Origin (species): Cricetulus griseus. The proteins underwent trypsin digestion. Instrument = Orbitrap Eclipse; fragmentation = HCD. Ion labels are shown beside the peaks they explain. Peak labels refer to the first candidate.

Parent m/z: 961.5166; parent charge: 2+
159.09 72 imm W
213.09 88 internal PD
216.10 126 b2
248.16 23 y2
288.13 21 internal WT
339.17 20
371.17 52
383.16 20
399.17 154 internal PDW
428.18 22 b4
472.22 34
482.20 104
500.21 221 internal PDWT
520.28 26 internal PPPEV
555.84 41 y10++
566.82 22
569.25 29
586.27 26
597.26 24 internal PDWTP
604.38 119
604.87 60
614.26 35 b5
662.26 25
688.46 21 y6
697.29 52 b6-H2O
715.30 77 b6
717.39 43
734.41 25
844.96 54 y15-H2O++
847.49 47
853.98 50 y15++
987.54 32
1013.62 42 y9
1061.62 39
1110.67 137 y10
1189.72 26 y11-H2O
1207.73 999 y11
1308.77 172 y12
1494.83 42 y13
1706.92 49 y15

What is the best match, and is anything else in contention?
SQPDWTPPPEVTLLLTK
Confidence in the match: firm

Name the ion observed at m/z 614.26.
m/z 614.26: b5, the first 5 residues (SQPDW), charge 1+.

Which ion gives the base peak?
The peak at m/z 1207.73 belongs to y11, i.e. the last 11 residues (PPPEVTLLLTK), charge 1+.

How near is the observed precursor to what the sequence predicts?
We calculate m/z 961.5171, so the error is -0.5 ppm.

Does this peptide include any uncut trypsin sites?
No, none.